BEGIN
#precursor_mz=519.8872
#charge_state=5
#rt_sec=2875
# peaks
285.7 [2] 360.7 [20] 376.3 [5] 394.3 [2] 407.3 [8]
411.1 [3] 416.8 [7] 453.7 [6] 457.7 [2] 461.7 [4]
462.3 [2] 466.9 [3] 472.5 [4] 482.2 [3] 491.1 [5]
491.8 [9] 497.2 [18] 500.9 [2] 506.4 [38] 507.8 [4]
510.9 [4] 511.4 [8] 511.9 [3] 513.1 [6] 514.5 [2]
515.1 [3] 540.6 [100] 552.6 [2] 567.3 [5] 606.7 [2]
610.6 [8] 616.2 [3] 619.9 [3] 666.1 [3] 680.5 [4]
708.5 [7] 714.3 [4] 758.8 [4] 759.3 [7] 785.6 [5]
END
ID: (tmt)-EILEAHNPPQGTPGNLGAGHK(tmt) 0.99
Elemental formula: C108[13C]8H185N31[15N]2O34 | Precursor mass error: +1.0 ppm | Bonds covered: 5 of 20 | Source protein: Photosystem I P700 chlorophyll a apoprotein A2 (psaB, B1X4X4) | Position in protein: 303-323
Identified fragments: 376.3 y1, 407.3 y11-H2O+++, 491.8 y8++, 540.6 y9++, 714.3 b4, 785.6 b5

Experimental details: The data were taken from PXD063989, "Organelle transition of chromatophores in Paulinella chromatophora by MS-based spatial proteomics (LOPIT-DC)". The sample was obtained from Paulinella chromatophora. Conditions of this sample: material: cells; channels: 10 differential centrifugation fractions plus whole cell lysate. Enzyme: trypsin. How were the spectra acquired? On Orbitrap Fusion Lumos, using CID. Fragment m/z values are accurate only to about 0.5.